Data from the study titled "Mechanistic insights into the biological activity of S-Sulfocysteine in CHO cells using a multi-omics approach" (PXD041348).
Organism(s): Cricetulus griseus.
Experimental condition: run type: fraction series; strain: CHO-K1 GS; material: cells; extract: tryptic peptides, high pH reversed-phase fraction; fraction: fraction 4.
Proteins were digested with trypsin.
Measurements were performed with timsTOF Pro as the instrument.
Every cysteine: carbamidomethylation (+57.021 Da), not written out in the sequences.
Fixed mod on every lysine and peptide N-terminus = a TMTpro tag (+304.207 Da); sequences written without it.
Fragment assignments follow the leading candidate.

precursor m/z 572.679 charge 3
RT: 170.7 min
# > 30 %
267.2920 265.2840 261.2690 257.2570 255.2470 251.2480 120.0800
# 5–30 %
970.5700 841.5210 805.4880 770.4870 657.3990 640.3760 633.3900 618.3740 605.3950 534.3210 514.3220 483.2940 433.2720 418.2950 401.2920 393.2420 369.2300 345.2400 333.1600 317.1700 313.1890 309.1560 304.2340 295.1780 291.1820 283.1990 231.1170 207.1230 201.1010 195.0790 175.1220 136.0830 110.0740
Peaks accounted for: [(175.1220, "y1"), (401.2920, "y3"), (657.3990, "y5"), (770.4870, "y6"), (841.5210, "y7"), (970.5700, "y8"), (433.2720, "b1"), (534.3210, "b2"), (633.3900, "b3"), (640.3760, "y5-NH3"), (605.3950, "a3")]
Putative IDs:
* QTVLEALQQLIR | 99%
Elemental formula: C70[13C]7H135N19[15N]2O22
Monoisotopic mass: 1715.0266 Da
Explained intensity: 18%
Backbone bonds with an ion: 9 of 11
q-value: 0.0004
Source protein: Ubiquitin carboxyl-terminal hydrolase (Bap1, A0A3L7GV10)
Location: 253-264
Species: Cricetulus griseus
Precursor neutral mass: 1715.015 Da
Order not fixed by the main ion series: none